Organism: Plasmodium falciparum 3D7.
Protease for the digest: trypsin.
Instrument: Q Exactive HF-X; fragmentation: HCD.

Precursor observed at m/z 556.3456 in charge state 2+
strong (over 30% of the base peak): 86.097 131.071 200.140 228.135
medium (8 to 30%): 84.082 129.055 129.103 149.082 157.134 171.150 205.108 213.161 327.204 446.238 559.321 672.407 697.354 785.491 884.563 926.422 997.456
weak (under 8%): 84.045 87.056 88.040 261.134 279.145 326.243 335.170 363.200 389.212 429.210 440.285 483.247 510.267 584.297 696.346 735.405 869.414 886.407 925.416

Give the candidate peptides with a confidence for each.
NIVLIIGNQK, confident, 99%

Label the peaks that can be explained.
86.097 [imm L/I] | 200.140 [a2] | 228.135 [b2] | 884.563 [y8] | 327.204 [b3] | 446.238 [y4] | 129.103 [y1-H2O] | 559.321 [y5] | 785.491 [y7] | 672.407 [y6] | 84.082 [imm K-NH3] | 213.161 [int. IV] | 389.212 [y3] | 84.045 [imm Q-NH3] | 440.285 [b4] | 326.243 [int. IVL] | 429.210 [y4-NH3] | 87.056 [a1]

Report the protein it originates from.
Sortilin (PF3D7_1451800, Q8IKV8), residues 149 to 158.

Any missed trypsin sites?
No, none.

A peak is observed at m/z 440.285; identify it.
m/z 440.285 is b4: the first 4 residues (NIVL), charge 1+.

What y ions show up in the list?
y3, y4, y5, y6, y7 and y8.